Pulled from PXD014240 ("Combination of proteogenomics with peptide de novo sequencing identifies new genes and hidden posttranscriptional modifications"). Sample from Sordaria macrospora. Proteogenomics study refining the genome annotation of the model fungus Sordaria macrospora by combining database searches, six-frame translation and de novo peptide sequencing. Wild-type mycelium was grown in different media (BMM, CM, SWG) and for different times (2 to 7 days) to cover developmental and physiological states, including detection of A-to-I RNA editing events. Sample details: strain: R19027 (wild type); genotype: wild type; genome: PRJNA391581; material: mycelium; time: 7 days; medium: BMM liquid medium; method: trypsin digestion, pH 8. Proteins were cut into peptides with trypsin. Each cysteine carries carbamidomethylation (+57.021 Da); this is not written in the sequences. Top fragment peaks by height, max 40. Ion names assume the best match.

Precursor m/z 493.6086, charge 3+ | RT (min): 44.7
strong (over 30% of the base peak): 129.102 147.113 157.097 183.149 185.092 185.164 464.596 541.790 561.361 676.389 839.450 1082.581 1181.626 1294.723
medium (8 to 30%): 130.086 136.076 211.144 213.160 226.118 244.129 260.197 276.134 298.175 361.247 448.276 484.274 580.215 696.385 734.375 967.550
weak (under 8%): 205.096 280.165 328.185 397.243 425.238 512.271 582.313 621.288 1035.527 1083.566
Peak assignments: 147.113 (y1); 260.197 (y2); 361.247 (y3); 448.276 (y4); 561.361 (y5); 676.389 (y6); 839.450 (y7); 967.550 (y8); 484.274 (y8^2); 1082.581 (y9); 541.790 (y9^2); 1294.723 (y11); 696.385 (y12^2); 464.596 (y12^3); 185.092 (b2); 298.175 (b3); 397.243 (b4); 512.271 (b5); 129.102 (y1-18); 130.086 (y1-17); 582.313 (y10-18^2); 280.165 (b3-18); 157.097 (a2); 183.149 (int(PL-28)); 185.164 (int(LV-28)); 211.144 (int(PL)); 213.160 (int(LV)); 244.129 (int(DK)); 328.185 (int(LVD)); 425.238 (int(PLVD)); 136.076 (immonium Y)
Candidates, best first:
1. SPLVDKYDLSTLK, probability 99%
Error: +0.8 ppm; Intensity explained: 85%; Cleavages seen: 12 of 12; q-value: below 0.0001; Source protein: Phenylacetyl-CoA ligase (SMACR_04571, A0A8S9A748); Order not fixed by the main ion series: none